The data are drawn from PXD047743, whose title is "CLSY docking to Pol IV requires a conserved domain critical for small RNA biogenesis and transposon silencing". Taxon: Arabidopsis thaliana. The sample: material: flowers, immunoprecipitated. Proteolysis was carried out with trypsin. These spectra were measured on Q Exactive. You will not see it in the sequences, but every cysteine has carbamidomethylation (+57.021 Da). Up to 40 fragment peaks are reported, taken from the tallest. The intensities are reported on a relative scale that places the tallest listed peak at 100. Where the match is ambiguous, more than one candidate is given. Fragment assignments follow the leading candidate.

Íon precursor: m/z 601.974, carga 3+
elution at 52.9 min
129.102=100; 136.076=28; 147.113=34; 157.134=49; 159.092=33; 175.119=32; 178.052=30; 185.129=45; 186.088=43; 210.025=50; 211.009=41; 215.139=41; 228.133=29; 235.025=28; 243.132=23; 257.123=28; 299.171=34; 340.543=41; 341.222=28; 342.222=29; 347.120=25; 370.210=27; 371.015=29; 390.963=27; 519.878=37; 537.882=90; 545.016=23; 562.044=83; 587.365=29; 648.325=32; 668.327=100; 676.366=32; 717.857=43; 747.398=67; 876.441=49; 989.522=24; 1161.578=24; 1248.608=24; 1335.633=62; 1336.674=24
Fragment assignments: 147.113 [y1+ +K] | 676.366 [y6+] | 747.398 [y7+ +A] | 876.441 [y8+ +E] | 989.522 [y9+ +L] | 1161.578 [y11+ +GD] | 1248.608 [y12+ +S] | 1335.633 [y13+ +S] | 668.327 [y13++] | 717.857 [y14++ +V] | 185.129 [b2+ +LA] | 299.171 [b3+ +N] | 370.210 [b4+ +A] | 129.102 [y1-H2O+] | 157.134 [a2+] | 257.123 [int. ANA] | 347.120 [int. SSGD]
Likeliest peptide: LANAVSSGDLEAQDSKAK 99%
PTMs: none
Elemental formula: C74H126N22O30
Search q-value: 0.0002
Precursor neutral mass: 1802.900 Da
Order taken from the database: L1-A2, G8-D9, Q13-A17